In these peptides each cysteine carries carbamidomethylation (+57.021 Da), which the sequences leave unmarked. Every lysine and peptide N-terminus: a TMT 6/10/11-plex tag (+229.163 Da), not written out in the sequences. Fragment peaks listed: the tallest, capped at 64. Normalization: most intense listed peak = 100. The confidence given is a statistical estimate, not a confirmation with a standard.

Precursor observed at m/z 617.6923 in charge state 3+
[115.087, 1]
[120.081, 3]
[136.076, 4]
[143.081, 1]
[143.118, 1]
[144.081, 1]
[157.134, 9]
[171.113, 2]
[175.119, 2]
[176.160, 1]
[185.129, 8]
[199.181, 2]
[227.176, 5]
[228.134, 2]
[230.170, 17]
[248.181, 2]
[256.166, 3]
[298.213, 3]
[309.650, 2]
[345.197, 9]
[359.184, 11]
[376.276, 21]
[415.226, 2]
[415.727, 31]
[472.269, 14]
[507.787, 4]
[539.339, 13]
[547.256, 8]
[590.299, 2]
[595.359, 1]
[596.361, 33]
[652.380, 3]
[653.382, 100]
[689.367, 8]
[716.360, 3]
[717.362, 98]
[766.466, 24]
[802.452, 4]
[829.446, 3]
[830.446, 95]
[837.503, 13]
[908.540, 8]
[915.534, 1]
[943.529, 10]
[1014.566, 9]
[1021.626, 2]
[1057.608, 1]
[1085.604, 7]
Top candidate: N(deam)SDAVLLAAIGGYK, probability 0.99
Modifications: deamidation on N1
Theoretical neutral mass: 1850.0555 Da
Precursor error: -0.2 ppm
Explained intensity: 86%
Protein: 3-isopropylmalate dehydrogenase (leuB, Q31N34)
Taxon: Synechococcus elongatus
Peak labels: 653.382: y4 | 717.362: b5 | 830.446: b6 | 596.361: y3 | 766.466: y5 | 376.276: y1 | 230.170: intact tag | 837.503: y6 | 539.339: y2 | 943.529: b7 | 157.134: internal LA-CO | 345.197: b1 | 1014.566: b8 | 185.129: internal LA | 908.540: y7 | 547.256: b3 | 689.367: a5 | 1085.604: b9 | 227.176: internal LL | 136.076: imm(Y) | 802.452: a6 | 256.166: internal LAA | 298.213: internal LLA | 199.181: internal LL-CO | 1021.626: y8 | 171.113: internal AV | 228.134: internal IGG | 143.081: internal AA | 115.087: internal AA-CO | 915.534: a7 | 143.118: internal AV-CO | 1057.608: a9

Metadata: Organism: Synechococcus elongatus PCC 7942 = FACHB-805. Recorded for this sample: strain: PCC 7942; time: dawn; extract: insoluble pellet fraction. The digestion used trypsin. Precursors were fragmented using HCD; instrument: Orbitrap Fusion Lumos.